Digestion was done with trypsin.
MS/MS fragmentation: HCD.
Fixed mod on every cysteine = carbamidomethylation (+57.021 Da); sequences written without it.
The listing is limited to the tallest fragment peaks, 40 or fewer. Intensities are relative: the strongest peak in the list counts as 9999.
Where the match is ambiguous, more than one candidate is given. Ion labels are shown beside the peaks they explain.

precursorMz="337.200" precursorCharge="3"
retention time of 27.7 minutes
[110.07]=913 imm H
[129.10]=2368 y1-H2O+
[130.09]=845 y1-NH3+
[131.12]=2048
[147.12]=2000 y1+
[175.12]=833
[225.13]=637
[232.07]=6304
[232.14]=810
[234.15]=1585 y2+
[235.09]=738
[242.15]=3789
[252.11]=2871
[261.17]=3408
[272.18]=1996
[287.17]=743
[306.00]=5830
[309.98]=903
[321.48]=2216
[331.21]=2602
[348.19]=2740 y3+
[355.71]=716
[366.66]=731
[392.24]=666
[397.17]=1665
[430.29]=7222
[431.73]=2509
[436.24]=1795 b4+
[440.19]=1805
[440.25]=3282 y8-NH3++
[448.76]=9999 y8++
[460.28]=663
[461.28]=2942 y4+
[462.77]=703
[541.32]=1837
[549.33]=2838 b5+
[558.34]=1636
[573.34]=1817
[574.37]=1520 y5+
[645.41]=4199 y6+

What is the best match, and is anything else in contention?
INHALLNSK
P(correct): 99%

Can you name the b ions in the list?
b4 and b5.

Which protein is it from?
Unconventional myosin-IXa (MYO9A, B2RTY4), residues 514 to 522.